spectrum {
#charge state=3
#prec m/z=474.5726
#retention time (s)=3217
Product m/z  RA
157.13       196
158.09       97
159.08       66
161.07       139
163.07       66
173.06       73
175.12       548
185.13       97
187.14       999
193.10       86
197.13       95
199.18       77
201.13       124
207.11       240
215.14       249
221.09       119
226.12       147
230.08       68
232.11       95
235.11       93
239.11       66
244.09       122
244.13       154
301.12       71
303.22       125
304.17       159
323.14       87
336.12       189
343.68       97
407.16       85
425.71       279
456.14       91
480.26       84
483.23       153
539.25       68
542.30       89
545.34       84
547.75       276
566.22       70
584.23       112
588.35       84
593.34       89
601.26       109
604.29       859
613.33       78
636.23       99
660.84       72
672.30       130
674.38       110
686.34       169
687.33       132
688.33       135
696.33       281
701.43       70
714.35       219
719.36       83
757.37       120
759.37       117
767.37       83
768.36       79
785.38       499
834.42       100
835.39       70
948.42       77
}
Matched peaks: 175.12 [y1], 226.12 [y3 2+], 304.17 [y4 2+], 425.71 [y6 2+], 483.23 [y7 2+], 547.75 [y8 2+], 604.29 [y9 2+], 660.84 [y10 2+], 215.14 [b2], 158.09 [y1-NH3], 948.42 [y7-NH3], 197.13 [b2-H2O], 187.14 [a2], 244.09 [internal-DQ]
Putative peptide: TLLEDQDRFER - 99%
Elemental formula: C60H96N18O22
Explained intensity: 41%
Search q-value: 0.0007
Species: Bombyx mori
Observed mass: 1420.696 Da
Order not fixed by the main ion series: Q6-D7, F9-E10

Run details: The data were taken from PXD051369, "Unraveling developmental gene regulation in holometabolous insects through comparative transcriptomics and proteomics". The origin of the sample is Bombyx mori. Sample conditions: material: whole animal; time: pupa, day 3 post-pupation; stage: pupa. Digestion of the proteins employed trypsin. Fragmentation was carried out by HCD, with Orbitrap Exploris 480 as the instrument.